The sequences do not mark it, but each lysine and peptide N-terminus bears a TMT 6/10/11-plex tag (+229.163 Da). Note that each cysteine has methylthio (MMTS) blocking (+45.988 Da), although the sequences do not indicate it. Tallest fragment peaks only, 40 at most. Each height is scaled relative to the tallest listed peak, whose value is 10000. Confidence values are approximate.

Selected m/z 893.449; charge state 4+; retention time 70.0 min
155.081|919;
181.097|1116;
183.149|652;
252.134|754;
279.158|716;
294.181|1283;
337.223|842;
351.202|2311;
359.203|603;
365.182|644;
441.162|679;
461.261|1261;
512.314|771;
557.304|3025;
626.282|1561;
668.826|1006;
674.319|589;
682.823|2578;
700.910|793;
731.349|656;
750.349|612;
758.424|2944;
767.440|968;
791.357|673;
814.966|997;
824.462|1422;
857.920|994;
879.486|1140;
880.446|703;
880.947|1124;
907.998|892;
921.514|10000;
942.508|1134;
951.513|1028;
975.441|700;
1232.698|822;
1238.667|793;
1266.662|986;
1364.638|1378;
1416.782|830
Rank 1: RGS(ph)GTPEAEGLPPVGPPPCPSPTLPGPLPTPSR (confidence 45%); RGSGT(ph)PEAEGLPPVGPPPCPSPTLPGPLPTPSR (confidence 45%)
From protein: calcium/calmodulin-dependent protein kinase (Camk2b, Q5SVJ0)
Organism: Mus musculus
Fragment annotation for the leading candidate: 359.203 [y3]; 557.304 [y5]; 279.158 [y5²⁺]; 767.440 [y7]; 824.462 [y8]; 921.514 [y9]; 461.261 [y9²⁺]; 1232.698 [y12]; 1416.782 [y14]; 880.446 [y17²⁺]; 626.282 [b10²⁺]; 1364.638 [b11]; 682.823 [b11²⁺]; 731.349 [b12²⁺]; 857.920 [b15²⁺]; 512.314 [b3-H3PO4]; 750.349 [b5-H2O]; 1266.662 [b11-H3PO4]; 155.081 [internal GP]; 252.134 [internal GPP]; 294.181 [internal PPV]; 351.202 [internal PPVG]; 441.162 [internal PPPC]; 880.947 [y17²⁺ 13C]

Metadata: This sample is of Mus musculus origin. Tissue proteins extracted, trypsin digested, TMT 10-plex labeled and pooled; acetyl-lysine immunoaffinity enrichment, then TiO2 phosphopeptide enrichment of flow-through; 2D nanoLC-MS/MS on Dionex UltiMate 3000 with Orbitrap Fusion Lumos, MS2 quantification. Experimental condition: strain: C57BL/6J; material: quadriceps muscle; extract: TiO2 phosphopeptide enrichment (acetyl-lysine flow-through); sex: male; mixed groups: young, aged, aged + Corylin, pooled reference. Digestion of the proteins employed trypsin. Instrument: Orbitrap Fusion Lumos.